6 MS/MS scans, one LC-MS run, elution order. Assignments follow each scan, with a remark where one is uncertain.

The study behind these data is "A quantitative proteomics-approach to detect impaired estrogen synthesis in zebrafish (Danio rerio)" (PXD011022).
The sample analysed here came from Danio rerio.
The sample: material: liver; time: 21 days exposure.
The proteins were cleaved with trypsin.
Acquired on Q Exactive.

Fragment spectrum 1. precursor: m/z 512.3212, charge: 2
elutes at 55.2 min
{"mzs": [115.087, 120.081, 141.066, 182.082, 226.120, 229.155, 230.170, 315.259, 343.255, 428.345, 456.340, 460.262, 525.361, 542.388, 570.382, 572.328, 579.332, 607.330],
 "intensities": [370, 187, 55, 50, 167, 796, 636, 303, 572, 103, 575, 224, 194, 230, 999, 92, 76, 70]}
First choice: [+229.1629]-ILNPQPL
Certainty: 85%
Modifications: a TMT 6/10/11-plex tag on the N-terminus; Explained intensity: 77%; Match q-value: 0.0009; Residues whose order the peaks leave open: P4-Q5, P6-L7
Ion assignments: 229.16 is y2+, 343.26 is b1+, 456.34 is b2+, 570.38 is b3+, 315.26 is a1+, 428.35 is a2+, 542.39 is a3+, 226.12 is internal PQ, 230.17 is tag ion

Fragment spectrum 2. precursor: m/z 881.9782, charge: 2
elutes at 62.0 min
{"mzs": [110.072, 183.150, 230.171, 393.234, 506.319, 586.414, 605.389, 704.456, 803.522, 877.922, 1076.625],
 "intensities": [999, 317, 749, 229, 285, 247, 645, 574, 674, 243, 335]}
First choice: [+229.1629]-YIVVVTDGHPITGY
Certainty: 90%
Modifications: a TMT 6/10/11-plex tag on the N-terminus; Explained intensity: 85%; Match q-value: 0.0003; Residues whose order the peaks leave open: T6-G8, H9-Y14
Ion assignments: 393.23 is b1+, 506.32 is b2+, 605.39 is b3+, 704.46 is b4+, 803.52 is b5+, 1076.63 is b8+, 110.07 is immonium H, 230.17 is tag ion

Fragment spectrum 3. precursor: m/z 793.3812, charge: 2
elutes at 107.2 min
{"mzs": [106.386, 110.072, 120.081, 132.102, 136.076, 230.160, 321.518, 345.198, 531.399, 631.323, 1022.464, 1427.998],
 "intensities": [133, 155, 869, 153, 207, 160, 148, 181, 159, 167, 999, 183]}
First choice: [+229.1629]-DQGTFEDFVEGL
Certainty: 80%
Ion assignments: 132.10 is y1+, 345.20 is b1+, 631.32 is b4+, 1022.46 is b7+, 120.08 is immonium F

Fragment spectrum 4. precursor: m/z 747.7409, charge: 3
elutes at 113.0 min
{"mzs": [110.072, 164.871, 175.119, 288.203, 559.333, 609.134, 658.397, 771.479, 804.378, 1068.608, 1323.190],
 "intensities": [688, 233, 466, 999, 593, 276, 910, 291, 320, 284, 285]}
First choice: [+229.1629]-LTDVIVSEVLHGADGTDIR picked at isotope +2
Certainty: 90%
Modifications: a TMT 6/10/11-plex tag on the N-terminus; Explained intensity: 85%; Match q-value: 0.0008; Residues whose order the peaks leave open: L1-D3, V6-H11, G12-D17
Ion assignments: 175.12 is y1+, 288.20 is y2+, 804.38 is y8+, 559.33 is b3+, 658.40 is b4+, 771.48 is b5+, 1068.61 is b8-H2O+, 110.07 is immonium H

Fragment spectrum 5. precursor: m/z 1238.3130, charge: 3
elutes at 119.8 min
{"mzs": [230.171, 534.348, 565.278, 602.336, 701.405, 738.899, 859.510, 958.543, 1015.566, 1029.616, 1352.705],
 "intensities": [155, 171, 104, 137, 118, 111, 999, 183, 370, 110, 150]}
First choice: [+229.1629]-VEGSVGTVGISNFAQEALGDVVYC[+57.0215]GLPEVGTK[+229.1629] picked at isotope +2
Certainty: 90%
Modifications: a TMT 6/10/11-plex tag on the N-terminus, carbamidomethylation on C24 and a TMT 6/10/11-plex tag on K32; Explained intensity: 92%; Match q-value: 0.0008; Residues whose order the peaks leave open: V1-S4, G6-V8, I10-V22, Y23-C24, G25-L26, P27-V29, G30-K32
Ion assignments: 534.35 is y3+, 859.51 is y6+, 1029.62 is y8+, 1352.71 is y10+, 602.34 is b4+, 701.41 is b5+, 958.54 is b8+, 1015.57 is b9+, 230.17 is tag ion

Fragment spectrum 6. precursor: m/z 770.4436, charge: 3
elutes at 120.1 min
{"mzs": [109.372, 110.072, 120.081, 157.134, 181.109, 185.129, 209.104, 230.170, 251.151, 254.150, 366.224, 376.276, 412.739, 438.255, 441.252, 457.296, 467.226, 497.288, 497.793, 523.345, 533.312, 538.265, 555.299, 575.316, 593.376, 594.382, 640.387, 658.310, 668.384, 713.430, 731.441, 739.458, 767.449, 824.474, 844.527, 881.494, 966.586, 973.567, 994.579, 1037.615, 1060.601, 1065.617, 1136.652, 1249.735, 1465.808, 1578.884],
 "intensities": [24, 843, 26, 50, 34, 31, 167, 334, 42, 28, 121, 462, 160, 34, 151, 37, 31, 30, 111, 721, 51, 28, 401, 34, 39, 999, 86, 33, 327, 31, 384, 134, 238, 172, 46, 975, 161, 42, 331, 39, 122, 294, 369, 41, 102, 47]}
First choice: [+229.1629]-ID[-18.0106]DLVGGLAALSELHAFK[+229.1629]
Certainty: 50%
Next best: [+229.1629]-IDD[-18.0106]LVGGLAALSELHAFK[+229.1629] [40%]
Too few site-determining ions to place the modification firmly.
Ion assignments for the leading candidate: 376.28 is y1+, 523.35 is y2+, 594.38 is y3+, 731.44 is y4+, 366.22 is y4++, 844.53 is y5+, 973.57 is y6+, 1060.60 is y7+, 555.30 is b3+, 668.38 is b4+, 767.45 is b5+, 824.47 is b6+, 881.49 is b7+, 994.58 is b8+, 1065.62 is b9+, 1136.65 is b10+, 1249.74 is b11+, 1465.81 is b13+, 1578.88 is b14+, 713.43 is y4-H2O+, 640.39 is a4+, 739.46 is a5+, 966.59 is a8+, 1037.62 is a9+, 157.13 is internal LA-CO, 181.11 is internal HA-CO, 185.13 is internal LA, 209.10 is internal HA, 251.15 is internal LH, 467.23 is internal SELH, 110.07 is immonium H, 120.08 is immonium F, 230.17 is tag ion